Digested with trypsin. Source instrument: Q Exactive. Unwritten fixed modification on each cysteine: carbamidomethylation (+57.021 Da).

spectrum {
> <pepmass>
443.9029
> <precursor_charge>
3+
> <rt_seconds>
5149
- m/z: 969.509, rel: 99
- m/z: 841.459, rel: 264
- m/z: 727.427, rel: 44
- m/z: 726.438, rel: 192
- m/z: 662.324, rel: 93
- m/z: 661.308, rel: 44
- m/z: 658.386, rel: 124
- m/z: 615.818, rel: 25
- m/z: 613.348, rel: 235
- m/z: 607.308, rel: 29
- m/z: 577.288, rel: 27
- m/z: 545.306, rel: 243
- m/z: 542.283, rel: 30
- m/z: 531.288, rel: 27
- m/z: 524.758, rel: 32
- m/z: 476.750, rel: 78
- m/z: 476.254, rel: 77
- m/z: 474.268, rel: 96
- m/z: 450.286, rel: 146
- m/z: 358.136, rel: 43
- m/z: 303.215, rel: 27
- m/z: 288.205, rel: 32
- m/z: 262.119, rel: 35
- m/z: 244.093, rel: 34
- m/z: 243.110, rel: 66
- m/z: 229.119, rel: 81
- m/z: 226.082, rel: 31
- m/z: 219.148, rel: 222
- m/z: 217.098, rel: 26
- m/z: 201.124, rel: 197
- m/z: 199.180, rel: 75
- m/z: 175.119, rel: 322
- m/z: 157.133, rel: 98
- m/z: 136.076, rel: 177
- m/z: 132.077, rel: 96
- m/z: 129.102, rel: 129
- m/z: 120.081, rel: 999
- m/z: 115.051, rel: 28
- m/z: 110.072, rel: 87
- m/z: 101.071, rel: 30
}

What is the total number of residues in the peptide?
Residue count: 10.

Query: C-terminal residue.
Arginine, written R.

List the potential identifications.
VFNQDLYFKR
Confidence: confident
Also possible: none close

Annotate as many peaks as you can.
- 175.119: y1
- 303.215: y2
- 450.286: y3
- 613.348: y4
- 726.438: y5
- 841.459: y6
- 969.509: y7
- 542.283: y8++
- 615.818: y9++
- 476.254: y7-H2O++
- 476.750: y7-NH3++
- 607.308: y9-NH3++
- 219.148: a2
- 201.124: int(DL-CO)
- 229.119: int(DL)
- 243.110: int(NQ)
- 244.093: int(QD)
- 262.119: int(FN)
- 358.136: int(NQD)
- 101.071: Q immonium
- 120.081: F immonium
- 136.076: Y immonium

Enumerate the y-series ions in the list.
y1, y2, y3, y4, y5, y6, y7, y8 and y9.